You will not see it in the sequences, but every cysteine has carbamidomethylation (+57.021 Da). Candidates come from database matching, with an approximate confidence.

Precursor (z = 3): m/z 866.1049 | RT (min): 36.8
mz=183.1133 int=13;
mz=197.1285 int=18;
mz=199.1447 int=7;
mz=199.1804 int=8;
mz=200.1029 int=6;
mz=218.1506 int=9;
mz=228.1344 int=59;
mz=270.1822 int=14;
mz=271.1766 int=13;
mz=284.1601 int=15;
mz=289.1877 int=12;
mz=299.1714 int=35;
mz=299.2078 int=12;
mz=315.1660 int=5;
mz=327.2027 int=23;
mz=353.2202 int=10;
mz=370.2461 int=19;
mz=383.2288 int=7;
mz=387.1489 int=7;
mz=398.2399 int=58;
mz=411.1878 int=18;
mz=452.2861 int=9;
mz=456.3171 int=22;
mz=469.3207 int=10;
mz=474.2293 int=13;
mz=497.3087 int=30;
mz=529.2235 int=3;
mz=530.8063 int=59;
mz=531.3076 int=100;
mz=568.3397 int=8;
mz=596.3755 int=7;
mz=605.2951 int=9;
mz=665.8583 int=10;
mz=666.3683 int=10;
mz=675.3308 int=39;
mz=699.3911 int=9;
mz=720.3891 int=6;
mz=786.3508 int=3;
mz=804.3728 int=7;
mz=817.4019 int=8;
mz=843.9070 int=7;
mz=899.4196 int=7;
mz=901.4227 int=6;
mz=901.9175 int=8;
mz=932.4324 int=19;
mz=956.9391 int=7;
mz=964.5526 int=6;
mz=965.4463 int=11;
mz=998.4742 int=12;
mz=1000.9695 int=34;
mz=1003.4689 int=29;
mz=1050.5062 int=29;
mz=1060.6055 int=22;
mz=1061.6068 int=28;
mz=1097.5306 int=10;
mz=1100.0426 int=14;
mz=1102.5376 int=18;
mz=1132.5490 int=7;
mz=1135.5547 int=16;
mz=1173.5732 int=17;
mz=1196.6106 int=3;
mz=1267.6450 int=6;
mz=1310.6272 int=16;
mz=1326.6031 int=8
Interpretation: GAVVAVVAQDTQFHAVAGAEPSSDAAK
How sure: near certain, 99%
Next best: nothing close
Modified residues: none
Formula: C112H178N32O39
Monoisotopic mass: 2595.2929 Da
Mass error: -0.0 ppm
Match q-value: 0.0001
Protein match: Cell division protein FtsK (MXAN_5187, Q1D1Y3)
Location: 174-200
Organism: Myxococcus xanthus
Measured neutral mass: 2595.293 Da
Stretches of unproven order: G1-V3, T11-F13, G18-A19, P21-D24, A26-K27
Assignments:
ion	m/z
y2	218.1506
y3	289.1877
y7	675.3308
y8	804.3728
y10	932.4324
y11	1003.4689
y12	1102.5376
y13	1173.5732
y14	1310.6272
y17 2+	843.9070
y18 2+	901.4227
y19 2+	965.4463
y20 2+	1000.9695
y21 2+	1050.5062
y22 2+	1100.0426
y23 2+	1135.5547
b3	228.1344
b4	327.2027
b5	398.2399
b6	497.3087
b7	596.3755
y3-H2O	271.1766
y19-NH3 2+	956.9391
a4	299.2078
a5	370.2461
internal VV	199.1447
internal AQ	200.1029
internal AVV	270.1822
internal VAQ	299.1714
internal PSSD	387.1489
internal PSSDAA	529.2235
y18 2+ M+1	901.9175

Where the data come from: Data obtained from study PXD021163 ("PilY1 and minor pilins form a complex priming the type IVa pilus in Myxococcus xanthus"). Biological source: Myxococcus xanthus DK 1622. The sample: strain: DK1622 derivative. The protein sample was treated with trypsin for digestion. The instrument was Q Exactive.